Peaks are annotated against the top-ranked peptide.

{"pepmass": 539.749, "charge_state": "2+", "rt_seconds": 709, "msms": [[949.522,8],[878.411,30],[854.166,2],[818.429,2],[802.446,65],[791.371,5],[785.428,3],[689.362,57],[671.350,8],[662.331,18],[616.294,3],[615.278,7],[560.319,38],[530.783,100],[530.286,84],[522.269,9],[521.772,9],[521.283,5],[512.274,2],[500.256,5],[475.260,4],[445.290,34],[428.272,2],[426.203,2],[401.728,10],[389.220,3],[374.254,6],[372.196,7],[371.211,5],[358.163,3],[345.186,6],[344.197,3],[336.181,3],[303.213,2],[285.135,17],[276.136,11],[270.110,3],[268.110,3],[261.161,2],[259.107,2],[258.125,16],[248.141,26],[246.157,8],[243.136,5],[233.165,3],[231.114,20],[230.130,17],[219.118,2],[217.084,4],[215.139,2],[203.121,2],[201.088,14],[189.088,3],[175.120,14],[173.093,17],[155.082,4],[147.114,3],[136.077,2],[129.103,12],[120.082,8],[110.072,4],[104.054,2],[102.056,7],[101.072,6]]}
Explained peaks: y1 +R (175.120), y5 (662.331), y6 +E (791.371), y7 +S (878.411), b2 +AE (201.088), b3-H2O (270.110), a2 (173.093), immonium E (102.056), immonium M (104.054)
Candidates, best first: {"AESEMEINR": "90%"}
Matched intensity: 14%
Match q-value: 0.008
Source protein: DNA-binding protein (C3Y92_09045, A0A4P6HJH8)
Position in protein: 122-130
Measured neutral mass: 1077.483 Da

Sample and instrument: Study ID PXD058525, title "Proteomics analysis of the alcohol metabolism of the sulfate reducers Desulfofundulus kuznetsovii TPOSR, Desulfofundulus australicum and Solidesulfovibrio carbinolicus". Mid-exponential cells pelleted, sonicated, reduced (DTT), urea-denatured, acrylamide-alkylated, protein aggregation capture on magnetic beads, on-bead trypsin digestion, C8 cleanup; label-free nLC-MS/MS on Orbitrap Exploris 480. Sample conditions: material: cells; genotype: wild type; treatment: electron donor: ethanol; dose: 20 mM; medium: sulfate basal medium with cobalt and vitamin B12; time: mid-exponential phase. The proteins underwent trypsin digestion. Measured on Orbitrap Exploris 480 (HCD).